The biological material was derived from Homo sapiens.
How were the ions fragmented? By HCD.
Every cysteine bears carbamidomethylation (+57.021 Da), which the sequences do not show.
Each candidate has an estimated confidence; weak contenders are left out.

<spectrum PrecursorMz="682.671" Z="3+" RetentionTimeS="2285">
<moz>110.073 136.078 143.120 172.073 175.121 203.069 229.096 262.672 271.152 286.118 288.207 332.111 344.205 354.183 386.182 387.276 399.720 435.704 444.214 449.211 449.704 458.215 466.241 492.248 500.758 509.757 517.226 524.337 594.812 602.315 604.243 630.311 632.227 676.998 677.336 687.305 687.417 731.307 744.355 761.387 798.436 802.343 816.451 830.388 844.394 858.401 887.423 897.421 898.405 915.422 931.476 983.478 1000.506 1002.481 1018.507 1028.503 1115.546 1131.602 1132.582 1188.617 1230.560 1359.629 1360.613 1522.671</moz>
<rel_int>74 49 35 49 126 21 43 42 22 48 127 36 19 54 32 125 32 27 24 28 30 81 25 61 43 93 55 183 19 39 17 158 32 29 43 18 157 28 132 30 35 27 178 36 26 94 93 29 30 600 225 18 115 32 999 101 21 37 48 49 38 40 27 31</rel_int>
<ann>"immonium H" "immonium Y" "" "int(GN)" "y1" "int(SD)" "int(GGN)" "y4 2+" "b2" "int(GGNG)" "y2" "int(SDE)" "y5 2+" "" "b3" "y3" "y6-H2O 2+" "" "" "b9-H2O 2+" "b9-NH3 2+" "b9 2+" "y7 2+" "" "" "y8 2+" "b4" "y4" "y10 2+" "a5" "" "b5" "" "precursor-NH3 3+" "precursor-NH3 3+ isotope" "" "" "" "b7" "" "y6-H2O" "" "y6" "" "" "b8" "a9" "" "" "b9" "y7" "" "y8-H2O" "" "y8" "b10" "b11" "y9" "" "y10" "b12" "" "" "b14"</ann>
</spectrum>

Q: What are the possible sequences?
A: (+43.01)-ARDMLGGNGISDEYHVIR (0.99)

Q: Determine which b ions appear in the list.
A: b2, b3, b4, b5, b7, b8, b9, b10, b11, b12 and b14.

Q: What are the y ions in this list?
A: y1, y2, y3, y4, y5, y6, y7, y8, y9 and y10.

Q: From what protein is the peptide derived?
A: Glutaryl-CoA dehydrogenase, mitochondrial (GCDH, Q92947), residues 385 to 402.

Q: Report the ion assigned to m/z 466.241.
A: Identity of m/z 466.241: y7 2+ - the last 7 residues (DEYHVIR), charge 2+.